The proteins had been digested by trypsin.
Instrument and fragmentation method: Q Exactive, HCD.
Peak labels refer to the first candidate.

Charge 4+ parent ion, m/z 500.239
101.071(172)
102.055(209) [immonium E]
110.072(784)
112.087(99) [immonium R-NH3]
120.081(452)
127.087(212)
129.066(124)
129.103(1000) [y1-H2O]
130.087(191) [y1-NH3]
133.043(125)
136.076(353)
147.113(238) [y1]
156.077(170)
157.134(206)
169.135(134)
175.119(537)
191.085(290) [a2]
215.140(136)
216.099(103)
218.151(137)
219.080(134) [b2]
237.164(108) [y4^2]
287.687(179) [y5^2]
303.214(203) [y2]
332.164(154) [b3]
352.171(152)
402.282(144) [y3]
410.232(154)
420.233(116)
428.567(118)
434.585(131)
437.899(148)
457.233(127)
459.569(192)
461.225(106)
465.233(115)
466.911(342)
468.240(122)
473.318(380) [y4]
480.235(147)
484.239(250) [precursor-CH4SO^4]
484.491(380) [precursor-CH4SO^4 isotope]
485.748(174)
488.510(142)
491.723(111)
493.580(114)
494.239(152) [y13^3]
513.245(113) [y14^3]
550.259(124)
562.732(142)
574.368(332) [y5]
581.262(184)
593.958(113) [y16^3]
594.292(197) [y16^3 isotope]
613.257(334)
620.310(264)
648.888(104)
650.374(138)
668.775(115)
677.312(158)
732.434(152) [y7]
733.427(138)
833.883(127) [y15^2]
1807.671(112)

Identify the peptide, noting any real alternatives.
M(+15.99)ALEGKDDNEM(+15.99)GTTAVRK - 99%

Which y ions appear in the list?
y1, y2, y3, y4, y5, y7, y13, y14, y15 and y16.